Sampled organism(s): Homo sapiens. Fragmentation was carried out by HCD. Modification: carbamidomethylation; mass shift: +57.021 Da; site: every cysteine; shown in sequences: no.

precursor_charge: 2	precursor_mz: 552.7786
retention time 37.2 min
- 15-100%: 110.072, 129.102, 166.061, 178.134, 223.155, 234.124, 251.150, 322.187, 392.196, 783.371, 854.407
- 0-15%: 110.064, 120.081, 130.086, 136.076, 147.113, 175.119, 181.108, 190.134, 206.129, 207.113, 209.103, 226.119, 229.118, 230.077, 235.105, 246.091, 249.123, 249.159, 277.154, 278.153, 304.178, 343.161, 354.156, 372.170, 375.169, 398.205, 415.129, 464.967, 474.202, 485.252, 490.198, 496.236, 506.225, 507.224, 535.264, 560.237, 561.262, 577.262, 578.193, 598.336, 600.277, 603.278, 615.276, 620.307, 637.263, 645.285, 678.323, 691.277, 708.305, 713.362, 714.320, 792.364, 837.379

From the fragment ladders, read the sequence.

Precursor: m/z 552.7786; charge: 2+; neutral mass: 1103.543 Da.

The y series is read from the C-terminus and starts from water plus a proton (19.018):
y1 147.113: +128.095 = K
y2 278.153: +131.040 = M
y3 392.196: +114.043 = N
y4 507.224: +115.028 = D
y5 620.307: +113.083 = L/I
y6 783.371: +163.064 = Y
y7 854.407: +71.036 = A
Step from the final y ion to the whole peptide (MH+): 250.14 = a gap consistent with H + L/I

b ladder as read from the N-terminus, with a proton (1.007) as the base:
b2 251.150: +250.143 = a gap consistent with H + L/I
b3 322.187: +71.037 = A
b4 485.252: +163.065 = Y
b5 598.336: +113.084 = L/I
b6 713.362: +115.026 = D
Going from the last b ion to the whole peptide (MH+ minus water): 373.18 = residues left unassigned

These steps get as far as <gap 250.143>AYLDNMK, leaving the gaps open. Any L could be I.

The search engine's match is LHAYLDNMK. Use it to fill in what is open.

LH accounts for the 250.143 gap (calc. 250.143).
The peptide's calculated mass is 1103.543 Da.

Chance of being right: 99%
Assignments: y(1)+ (147.11); y(2)+ (278.15); y(3)+ (392.20); y(4)+ (507.22); y(5)+ (620.31); y(6)+ (783.37); y(7)+ (854.41); y(8)++ (496.24); b(2)+ (251.15); b(3)+ (322.19); b(4)+ (485.25); b(5)+ (598.34); b(6)+ (713.36); y(1)-H2O+ (129.10); y(1)-NH3+ (130.09); y(3)-NH3+ (375.17); y(4)-NH3+ (490.20); y(5)-NH3+ (603.28); y(7)-NH3+ (837.38); b(3)-H2O+ (304.18); b(4)-H2O++ (234.12); a(2)+ (223.16); int. HA-CO (181.11); int. HA (209.10); int. LD (229.12); int. DN (230.08); int. NM (246.09); int. YL-CO (249.16); int. YL (277.15); int. LDN (343.16); int. LDNM (474.20); int. YLDN (506.23); Imm-H (110.07); Imm-Y (136.08)